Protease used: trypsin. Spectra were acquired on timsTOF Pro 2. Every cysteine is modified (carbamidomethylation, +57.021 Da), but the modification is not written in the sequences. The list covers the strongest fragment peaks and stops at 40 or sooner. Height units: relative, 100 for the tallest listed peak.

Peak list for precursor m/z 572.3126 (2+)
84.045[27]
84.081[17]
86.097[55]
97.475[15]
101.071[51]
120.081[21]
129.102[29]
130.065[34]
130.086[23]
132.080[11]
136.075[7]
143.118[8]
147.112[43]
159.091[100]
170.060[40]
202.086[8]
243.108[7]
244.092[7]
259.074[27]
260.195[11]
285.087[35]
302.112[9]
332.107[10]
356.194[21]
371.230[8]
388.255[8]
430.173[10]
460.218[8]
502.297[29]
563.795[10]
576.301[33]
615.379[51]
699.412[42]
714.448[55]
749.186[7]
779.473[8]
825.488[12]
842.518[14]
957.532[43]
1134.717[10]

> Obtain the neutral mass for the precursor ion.
1142.611 Da [(m/z − 1.00728) × 2].

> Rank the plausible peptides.
WDQVLNQIK
How sure: confident, 99%
Alternatives: none found

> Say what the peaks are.
84.045 = Q-NH3 immonium, 84.081 = K-NH3 immonium, 86.097 = L/I immonium, 101.071 = Q immonium, 129.102 = y1-H2O, 130.086 = y1-NH3, 147.112 = y1, 159.091 = W immonium, 243.108 = int(NQ), 244.092 = int(DQ), 260.195 = y2, 302.112 = b2, 356.194 = int(LNQ), 371.230 = y3-NH3, 388.255 = y3, 430.173 = b3, 502.297 = y4, 563.795 = parent-NH3++, 615.379 = y5, 714.448 = y6, 825.488 = y7-NH3, 842.518 = y7, 957.532 = y8